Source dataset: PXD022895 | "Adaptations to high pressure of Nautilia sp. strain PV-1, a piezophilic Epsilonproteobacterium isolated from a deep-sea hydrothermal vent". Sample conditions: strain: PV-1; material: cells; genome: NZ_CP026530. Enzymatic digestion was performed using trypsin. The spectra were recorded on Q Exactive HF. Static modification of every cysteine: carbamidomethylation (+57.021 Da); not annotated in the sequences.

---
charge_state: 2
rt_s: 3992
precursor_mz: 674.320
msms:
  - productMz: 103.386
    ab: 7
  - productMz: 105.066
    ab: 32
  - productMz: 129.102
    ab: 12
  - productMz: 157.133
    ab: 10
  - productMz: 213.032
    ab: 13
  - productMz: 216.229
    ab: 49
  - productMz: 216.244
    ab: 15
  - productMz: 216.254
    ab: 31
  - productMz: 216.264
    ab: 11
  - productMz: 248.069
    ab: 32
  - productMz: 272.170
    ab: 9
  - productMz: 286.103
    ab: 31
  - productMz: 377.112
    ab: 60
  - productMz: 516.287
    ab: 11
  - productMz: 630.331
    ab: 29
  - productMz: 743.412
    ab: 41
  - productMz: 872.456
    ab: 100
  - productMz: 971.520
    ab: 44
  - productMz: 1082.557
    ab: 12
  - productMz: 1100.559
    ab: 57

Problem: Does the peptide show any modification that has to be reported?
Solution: No.

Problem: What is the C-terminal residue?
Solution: R, arginine.

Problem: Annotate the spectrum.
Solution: 248.069 b2+, 377.112 b3+, 516.287 y4+, 630.331 y5+, 743.412 y6+, 872.456 y7+, 971.520 y8+, 1082.557 y9-H2O+, 1100.559 y9+

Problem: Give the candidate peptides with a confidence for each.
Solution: SCEVELNINNR - 99%

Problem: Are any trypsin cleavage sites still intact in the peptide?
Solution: None present.